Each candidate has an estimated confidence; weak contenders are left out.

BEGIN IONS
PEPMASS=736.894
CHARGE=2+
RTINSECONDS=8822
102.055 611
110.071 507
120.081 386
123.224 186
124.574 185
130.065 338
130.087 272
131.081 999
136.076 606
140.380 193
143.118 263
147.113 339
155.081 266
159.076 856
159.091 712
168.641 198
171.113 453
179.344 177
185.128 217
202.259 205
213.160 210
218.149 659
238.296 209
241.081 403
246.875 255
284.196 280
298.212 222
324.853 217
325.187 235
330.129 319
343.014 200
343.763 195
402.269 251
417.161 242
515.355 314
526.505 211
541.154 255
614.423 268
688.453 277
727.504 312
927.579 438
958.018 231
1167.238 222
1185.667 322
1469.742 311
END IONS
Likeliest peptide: SAEEEEALVLAIAK (very high)
PTMs: none; Molecular formula: C64H109N15O24; Monoisotopic mass: 1471.7770 Da; Bonds covered: 10 of 13; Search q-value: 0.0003; Neutral mass: 1471.773 Da
Annotation: 102.055 -> imm. E, 130.087 -> y(1)-NH3, 131.081 -> a(2), 147.113 -> y(1), 159.076 -> b(2), 218.149 -> y(2), 284.196 -> ALV internal, 298.212 -> LAI internal, 330.129 -> AEE internal, 402.269 -> y(4), 417.161 -> b(4), 515.355 -> y(5), 614.423 -> y(6), 727.504 -> y(7), 927.579 -> y(9), 1185.667 -> y(11)

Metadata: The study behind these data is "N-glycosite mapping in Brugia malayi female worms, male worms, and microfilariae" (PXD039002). Species sampled: Brugia malayi. The sample: material: whole worms; time: adult male; treatment: PNGase F deglycosylation in 18O water; extract: total tryptic peptides (no enrichment). The digestion used trypsin. Spectra from Q Exactive.